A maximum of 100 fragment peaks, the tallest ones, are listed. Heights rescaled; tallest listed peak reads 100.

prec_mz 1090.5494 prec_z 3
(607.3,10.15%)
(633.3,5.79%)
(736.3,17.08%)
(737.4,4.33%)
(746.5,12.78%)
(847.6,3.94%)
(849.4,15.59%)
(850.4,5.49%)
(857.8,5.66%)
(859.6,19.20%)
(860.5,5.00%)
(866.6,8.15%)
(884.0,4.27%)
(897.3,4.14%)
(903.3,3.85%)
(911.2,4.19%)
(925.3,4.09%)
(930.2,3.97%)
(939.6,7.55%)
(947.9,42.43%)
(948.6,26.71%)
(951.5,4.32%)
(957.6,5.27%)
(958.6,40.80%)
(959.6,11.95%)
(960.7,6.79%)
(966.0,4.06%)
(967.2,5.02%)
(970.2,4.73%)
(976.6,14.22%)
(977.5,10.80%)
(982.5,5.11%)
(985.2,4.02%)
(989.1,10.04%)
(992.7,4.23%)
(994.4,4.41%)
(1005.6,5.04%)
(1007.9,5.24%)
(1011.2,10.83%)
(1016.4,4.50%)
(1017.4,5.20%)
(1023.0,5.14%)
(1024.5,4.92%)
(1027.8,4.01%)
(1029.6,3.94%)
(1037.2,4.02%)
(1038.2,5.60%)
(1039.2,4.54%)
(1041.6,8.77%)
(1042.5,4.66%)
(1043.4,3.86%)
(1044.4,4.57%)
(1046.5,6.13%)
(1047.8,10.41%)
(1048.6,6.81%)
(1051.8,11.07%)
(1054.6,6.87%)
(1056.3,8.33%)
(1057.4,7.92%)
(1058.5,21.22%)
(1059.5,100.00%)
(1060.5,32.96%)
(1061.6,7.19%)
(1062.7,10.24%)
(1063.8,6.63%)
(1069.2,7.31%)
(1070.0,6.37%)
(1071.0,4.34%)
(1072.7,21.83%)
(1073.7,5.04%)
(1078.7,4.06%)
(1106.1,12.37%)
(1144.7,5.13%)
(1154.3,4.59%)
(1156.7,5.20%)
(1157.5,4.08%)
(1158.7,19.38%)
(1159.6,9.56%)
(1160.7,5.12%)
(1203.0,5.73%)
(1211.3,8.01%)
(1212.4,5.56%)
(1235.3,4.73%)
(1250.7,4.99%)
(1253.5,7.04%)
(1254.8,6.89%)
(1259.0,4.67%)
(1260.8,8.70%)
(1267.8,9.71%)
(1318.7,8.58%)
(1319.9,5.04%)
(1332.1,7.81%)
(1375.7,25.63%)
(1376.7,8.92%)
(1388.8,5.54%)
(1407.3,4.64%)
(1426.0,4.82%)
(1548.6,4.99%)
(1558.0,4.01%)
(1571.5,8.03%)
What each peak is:
y5: 607.3
y6 +E: 736.3
y7 +L: 849.4
y9 +PL: 1059.5
y10 +V: 1158.7
y11 +C[Carbamidomethyl]: 1318.7
y12 +G: 1375.7
y15++ +NNY: 884.0
y20++: 1156.7
b3 +[TMTpro]-SQL: 633.3
b4 +L: 746.5
b5 +L: 859.6
b6 +V: 958.6
b7 +N: 1072.7
b9 +ST: 1260.8
b10 +Q: 1388.8
b13++ +DNN: 866.6
b14++ +Y: 947.9
b15++ +G: 976.6
b17++ +C[Carbamidomethyl]V: 1106.1
b19++ +PL: 1211.3
b20++ +L: 1267.8
y9-H2O: 1041.6
y18++ or b16++: 1056.3
y6 iso1: 737.4
y7 iso1: 850.4
b5 iso1: 860.5
b6 iso1: 959.6
y9 iso1: 1060.5
b7 iso1: 1073.7
y12 iso1: 1376.7
Possible sequences:
1) [TMTpro]-SQLLLVNSTQDNNYGC[Carbamidomethyl]VPLLEDSETR (prob. 99%)
Error: +1.8 ppm | Intensity explained: 54% | Bonds covered: 16 of 25 | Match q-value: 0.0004 | Source protein: TRAF family member-associated NF-kappa-B activator (TANK, Q92844) | Precursor neutral mass: 3268.626 Da | Residues the ladder does not order: S1-L3, S8-T9, P18-L19, D22-R26

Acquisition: The sample was sourced from Homo sapiens. Experimental condition: material: retina (macular punch inferior to fovea); mixed in multiplex: post-mortem interval 12 h and 18 h, 7 donors; fraction: high pH fraction 26% acetonitrile. Digestion was done with trypsin. Instrument used: Orbitrap Eclipse. Fragmentation used: CID. Fragment masses are of low resolution, good to about 0.5 m/z.